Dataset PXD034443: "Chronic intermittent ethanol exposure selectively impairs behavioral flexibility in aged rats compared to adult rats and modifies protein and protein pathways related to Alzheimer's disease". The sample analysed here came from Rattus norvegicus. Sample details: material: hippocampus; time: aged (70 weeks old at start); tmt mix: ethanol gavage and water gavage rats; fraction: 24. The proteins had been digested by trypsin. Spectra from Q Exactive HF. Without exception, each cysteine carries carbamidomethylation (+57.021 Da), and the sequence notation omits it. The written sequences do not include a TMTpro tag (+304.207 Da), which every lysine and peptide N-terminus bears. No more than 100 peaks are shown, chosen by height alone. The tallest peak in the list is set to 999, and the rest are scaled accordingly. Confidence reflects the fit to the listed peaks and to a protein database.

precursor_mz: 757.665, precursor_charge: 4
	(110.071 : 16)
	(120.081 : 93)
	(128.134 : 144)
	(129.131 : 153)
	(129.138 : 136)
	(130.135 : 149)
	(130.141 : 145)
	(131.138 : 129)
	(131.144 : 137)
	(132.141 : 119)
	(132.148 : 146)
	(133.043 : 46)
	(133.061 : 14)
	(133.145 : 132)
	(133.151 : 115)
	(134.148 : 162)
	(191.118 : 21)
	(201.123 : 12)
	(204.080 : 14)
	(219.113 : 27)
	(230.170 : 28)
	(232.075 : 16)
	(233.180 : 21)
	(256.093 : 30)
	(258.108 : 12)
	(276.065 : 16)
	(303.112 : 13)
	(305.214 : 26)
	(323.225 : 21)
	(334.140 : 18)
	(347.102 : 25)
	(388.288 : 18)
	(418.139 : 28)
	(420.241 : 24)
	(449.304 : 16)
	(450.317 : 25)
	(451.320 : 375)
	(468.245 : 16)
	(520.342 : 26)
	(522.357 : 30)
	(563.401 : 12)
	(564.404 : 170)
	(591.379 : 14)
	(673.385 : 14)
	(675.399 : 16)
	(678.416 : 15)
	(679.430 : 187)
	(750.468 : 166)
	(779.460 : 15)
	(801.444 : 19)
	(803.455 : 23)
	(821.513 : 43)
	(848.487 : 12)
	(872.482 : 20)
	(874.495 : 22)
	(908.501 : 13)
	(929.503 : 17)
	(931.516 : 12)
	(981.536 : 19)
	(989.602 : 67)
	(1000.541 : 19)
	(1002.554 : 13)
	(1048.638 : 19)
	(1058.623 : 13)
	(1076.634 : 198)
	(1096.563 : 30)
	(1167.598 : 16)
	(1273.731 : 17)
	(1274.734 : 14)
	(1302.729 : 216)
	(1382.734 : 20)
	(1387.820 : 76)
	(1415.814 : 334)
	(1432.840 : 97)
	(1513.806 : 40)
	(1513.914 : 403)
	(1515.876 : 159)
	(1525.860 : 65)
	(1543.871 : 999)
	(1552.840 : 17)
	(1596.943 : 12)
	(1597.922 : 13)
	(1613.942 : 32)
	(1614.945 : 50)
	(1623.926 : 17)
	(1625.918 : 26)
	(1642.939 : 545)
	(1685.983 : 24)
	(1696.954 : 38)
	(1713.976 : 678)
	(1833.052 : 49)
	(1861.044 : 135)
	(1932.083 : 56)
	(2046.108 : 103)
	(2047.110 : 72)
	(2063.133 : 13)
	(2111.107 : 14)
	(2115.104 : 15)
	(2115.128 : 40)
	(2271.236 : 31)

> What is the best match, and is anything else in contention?
1) DKHSPELQVAFADCAADIK (confident)

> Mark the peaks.
1543.871 b8
1713.976 b10
1642.939 b9
451.320 y1
1415.814 b7
1302.729 b6
1076.634 b4
679.430 y3
564.404 y2
750.468 y4
134.148 reporter ion
1515.876 a8
129.131 reporter ion
130.135 reporter ion
132.148 reporter ion
130.141 reporter ion
128.134 reporter ion
131.144 reporter ion
129.138 reporter ion
1861.044 b11
133.145 reporter ion
131.138 reporter ion
132.141 reporter ion
133.151 reporter ion
120.081 imm F
1387.820 a7
989.602 b3
1525.860 b8-H2O
1932.083 b12
1614.945 a9
1833.052 a11
133.043 imm C(cam)
1696.954 b10-NH3
1096.563 y7
418.139 internal ADCA
219.113 internal AF
305.214 intact tag
1625.918 b9-NH3
347.102 internal ADC
1685.983 a10
420.241 b1
191.118 internal AF-CO
1048.638 a4
981.536 y6
334.140 internal FAD
1167.598 y8
468.245 internal PELQ
110.071 imm H
232.075 internal CA
276.065 internal DC
1274.734 a6
204.080 internal CA-CO
303.112 internal CAA
1058.623 b4-H2O
848.487 b10-H2O(2+)
258.108 internal AAD

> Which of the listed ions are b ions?
b1, b3, b4, b6, b7, b8, b9, b10, b11 and b12.